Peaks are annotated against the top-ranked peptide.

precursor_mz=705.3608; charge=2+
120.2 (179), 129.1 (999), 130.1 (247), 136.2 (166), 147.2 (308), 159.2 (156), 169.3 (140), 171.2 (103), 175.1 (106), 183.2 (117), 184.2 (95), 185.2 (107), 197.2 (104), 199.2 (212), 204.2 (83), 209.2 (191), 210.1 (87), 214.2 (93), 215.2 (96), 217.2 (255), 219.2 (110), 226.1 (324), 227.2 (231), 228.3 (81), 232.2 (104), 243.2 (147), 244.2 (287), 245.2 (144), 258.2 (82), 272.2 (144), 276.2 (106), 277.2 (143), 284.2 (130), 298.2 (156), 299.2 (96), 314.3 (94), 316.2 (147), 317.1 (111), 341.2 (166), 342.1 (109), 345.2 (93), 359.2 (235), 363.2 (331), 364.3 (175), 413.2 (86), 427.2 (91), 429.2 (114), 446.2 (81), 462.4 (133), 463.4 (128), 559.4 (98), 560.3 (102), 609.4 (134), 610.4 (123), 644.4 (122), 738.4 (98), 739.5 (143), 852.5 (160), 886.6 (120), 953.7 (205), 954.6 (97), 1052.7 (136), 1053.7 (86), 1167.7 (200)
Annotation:
147.2,y1+
276.2,y2+
363.2,y3+
462.4,y4+
609.4,y5+
738.4,y6+
244.2,b2+
359.2,b3+
446.2,b4+
559.4,b5+
129.1,y1-H2O+
258.2,y2-H2O+
345.2,y3-H2O+
226.1,b2-H2O+
341.2,b3-H2O+
429.2,b4-NH3+
120.2,immonium F
Putative IDs:
1. DKDSLIEFVSEK, 99%
Chemical formula: C62H100N14O23
Calculated mass: 1408.7086 Da
Precursor mass error: -1.1 ppm
Intensity explained: 38%
Bond coverage: 10 of 11
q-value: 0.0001
Protein: Thioredoxin-related transmembrane protein 1 (LOC414042, A0A7M7KZW4)
Location: 123-134
Species: Apis mellifera
Measured neutral mass: 1408.707 Da

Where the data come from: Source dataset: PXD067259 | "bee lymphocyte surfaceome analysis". Taxon: Apis mellifera. The sample: material: hemocytes; extract: cell-surface tryptic shaving peptides. Enzyme used for proteolysis: trypsin. Spectra were acquired by HCD fragmentation; the instrument was Orbitrap Exploris 240. Expect fragment mass errors of up to 0.5 m/z.